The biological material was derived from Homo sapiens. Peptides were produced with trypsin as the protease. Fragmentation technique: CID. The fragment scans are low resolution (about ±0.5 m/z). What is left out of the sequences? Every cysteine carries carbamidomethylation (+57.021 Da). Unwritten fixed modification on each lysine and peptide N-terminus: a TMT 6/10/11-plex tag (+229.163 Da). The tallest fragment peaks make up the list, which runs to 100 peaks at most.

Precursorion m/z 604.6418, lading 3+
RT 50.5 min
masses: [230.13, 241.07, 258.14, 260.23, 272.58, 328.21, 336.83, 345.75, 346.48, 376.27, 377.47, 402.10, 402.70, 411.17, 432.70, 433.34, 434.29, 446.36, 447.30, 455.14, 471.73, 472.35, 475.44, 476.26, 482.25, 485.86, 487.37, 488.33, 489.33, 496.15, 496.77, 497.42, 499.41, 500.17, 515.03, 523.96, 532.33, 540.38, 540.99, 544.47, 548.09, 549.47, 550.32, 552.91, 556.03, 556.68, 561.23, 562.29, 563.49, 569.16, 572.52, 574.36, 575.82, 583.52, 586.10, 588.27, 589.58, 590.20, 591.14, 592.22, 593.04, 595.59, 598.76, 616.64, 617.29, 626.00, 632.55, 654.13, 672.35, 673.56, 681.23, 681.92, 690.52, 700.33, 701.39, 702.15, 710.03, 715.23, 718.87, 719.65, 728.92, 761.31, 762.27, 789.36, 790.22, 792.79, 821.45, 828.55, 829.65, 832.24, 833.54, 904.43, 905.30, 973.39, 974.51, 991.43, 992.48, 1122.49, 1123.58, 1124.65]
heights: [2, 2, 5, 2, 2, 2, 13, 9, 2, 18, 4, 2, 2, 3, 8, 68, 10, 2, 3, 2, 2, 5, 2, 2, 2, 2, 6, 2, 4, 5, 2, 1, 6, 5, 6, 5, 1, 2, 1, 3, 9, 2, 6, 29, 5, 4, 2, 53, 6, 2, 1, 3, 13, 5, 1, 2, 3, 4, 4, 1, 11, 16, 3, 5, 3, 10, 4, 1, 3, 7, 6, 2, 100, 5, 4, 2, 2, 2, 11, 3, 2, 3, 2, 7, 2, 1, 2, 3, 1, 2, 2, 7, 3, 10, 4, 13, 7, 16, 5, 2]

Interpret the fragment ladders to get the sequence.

For precursor m/z 604.6418 and charge 3+: neutral mass 1810.904 Da.

Series: y; read from: C-terminus; start: water plus a proton (19.018):
y1 376.27: +357.25 = K(+229.16)
y2 433.34: +57.07 = G
y3 562.29: +128.95 = E
y5 821.45: +259.16 = a gap that may be C(+57.02) + V, or M + Q (this step gives no order)
MH+ minus the last y ion: 990.46 = an unread stretch

b series, read from the N-terminus, beginning at a proton (1.007):
b2 472.35: +471.34 = a gap that may be E + L/I, or N + Q, after taking off the terminal +229.16 (this step gives no order)
b4 789.36: +317.01 = a gap that may be M + W (this step gives no order)
b5 904.43: +115.07 = D
b6 991.43: +87.00 = S
b7 1122.49: +131.06 = M

Across the two ladders, b 1122.49 to the complement of y 562.29: 128.14 = Q

Reading, N- to C-terminus: <471.34><317.01>DSMQEGK (unresolved stretches are given as masses).

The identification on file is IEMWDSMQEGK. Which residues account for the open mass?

471.34 Da is (tmt)-IE, whose residues add up to 471.290.
317.01 Da is MW, whose residues add up to 317.120.
The peptide's calculated mass is 1810.900 Da.

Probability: 0.99
Peaks accounted for:
y4 2+ 345.75
y1 376.27
y1 13C 377.47
y5 2+ 411.17
y2 433.34
y2 13C 434.29
b2 472.35
b7-H2O 2+ 552.91
y3 562.29
b8 2+ 626.00
y4-H2O 672.35
b9 2+ or y4 690.52
b10 2+ 718.87
b4 789.36
b4 13C 790.22
y5 821.45
b5 904.43
b5 13C 905.30
b6-H2O 973.39
b6-H2O 13C 974.51
b6 991.43
b6 13C 992.48
b7 1122.49
b7 13C 1123.58